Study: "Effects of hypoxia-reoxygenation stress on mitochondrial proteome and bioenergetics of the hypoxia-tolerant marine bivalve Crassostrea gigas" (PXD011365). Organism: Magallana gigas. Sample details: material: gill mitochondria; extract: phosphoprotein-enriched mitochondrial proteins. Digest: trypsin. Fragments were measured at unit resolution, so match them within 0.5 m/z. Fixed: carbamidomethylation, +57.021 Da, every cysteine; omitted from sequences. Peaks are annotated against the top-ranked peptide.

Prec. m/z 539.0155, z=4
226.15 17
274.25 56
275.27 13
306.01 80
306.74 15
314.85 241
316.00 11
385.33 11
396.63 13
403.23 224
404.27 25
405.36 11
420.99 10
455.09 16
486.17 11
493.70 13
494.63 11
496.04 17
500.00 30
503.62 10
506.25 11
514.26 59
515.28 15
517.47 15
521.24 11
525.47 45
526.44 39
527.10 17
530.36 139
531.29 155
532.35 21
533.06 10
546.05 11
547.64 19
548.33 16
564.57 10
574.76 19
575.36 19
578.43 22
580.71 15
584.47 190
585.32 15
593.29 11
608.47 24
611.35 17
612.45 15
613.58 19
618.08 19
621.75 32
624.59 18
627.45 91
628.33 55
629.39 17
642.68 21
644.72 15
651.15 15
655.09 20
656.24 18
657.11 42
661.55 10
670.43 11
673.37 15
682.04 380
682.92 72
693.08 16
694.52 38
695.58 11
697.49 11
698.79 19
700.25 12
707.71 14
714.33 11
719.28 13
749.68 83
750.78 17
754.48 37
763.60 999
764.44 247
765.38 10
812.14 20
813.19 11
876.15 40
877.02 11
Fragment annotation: 274.25 y2 +VR | 403.23 y3 +E | 531.29 y4 +Q | 314.85 y5 2+ +P | 525.47 b9 2+ | 682.04 b12 2+ +VVD | 763.60 b13 2+ +Y | 876.15 b15 2+ +PQ | 584.47 b15 3+ | 627.45 b16 3+ +E | 514.26 y4-NH3 | 754.48 b13-H2O 2+ | 404.27 y3 isotope | 515.28 y4-NH3 isotope | 532.35 y4 isotope
Plausible peptides:
1. ANVDHLFDHVVDYPQEVR (very high)
Modified residues: none
Molecular formula: C96H141N27O30
Error: -0.4 ppm
Share of listed intensity explained: 60%
Bonds covered: 6 of 17
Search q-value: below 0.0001
Observed mass: 2152.033 Da